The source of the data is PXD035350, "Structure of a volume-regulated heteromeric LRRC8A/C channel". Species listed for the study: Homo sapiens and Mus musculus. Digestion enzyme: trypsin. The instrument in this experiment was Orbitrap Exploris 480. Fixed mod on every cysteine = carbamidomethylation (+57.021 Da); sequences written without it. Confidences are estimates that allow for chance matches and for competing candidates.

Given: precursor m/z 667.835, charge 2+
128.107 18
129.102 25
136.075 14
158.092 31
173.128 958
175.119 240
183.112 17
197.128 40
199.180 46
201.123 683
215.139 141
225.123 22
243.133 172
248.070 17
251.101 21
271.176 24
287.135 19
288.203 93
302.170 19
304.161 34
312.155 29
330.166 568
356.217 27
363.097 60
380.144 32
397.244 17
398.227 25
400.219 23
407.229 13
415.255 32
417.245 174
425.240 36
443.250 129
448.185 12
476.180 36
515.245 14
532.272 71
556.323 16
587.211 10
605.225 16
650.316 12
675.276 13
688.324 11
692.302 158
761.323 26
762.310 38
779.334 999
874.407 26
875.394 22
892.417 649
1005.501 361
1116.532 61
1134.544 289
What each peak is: 175.12 (y1+), 304.16 (y2+), 417.25 (y3+), 532.27 (y4+), 692.30 (y5+), 779.33 (y6+), 892.42 (y7+), 1005.50 (y8+), 1134.54 (y9+), 201.12 (b2+), 330.17 (b3+), 443.25 (b4+), 158.09 (y1-NH3+), 287.14 (y2-NH3+), 400.22 (y3-NH3+), 515.25 (y4-NH3+), 675.28 (y5-NH3+), 761.32 (y6-H2O+), 762.31 (y6-NH3+), 874.41 (y7-H2O+), 875.39 (y7-NH3+), 1116.53 (y9-H2O+), 183.11 (b2-H2O+), 312.16 (b3-H2O+), 425.24 (b4-H2O+), 173.13 (a2+), 302.17 (a3+), 415.26 (a4+), 215.14 (int LE-CO), 225.12 (int LE-H2O), 243.13 (int LE), 248.07 (int SC), 356.22 (int LEL), 363.10 (int SCD), 476.18 (int ISCD)
Possible identities: {"SLELISCDLER": 0.50, "SLELLSCDLER": 0.50}
The I/L forms fit the peaks equally well.
Neutral mass: 1333.655 Da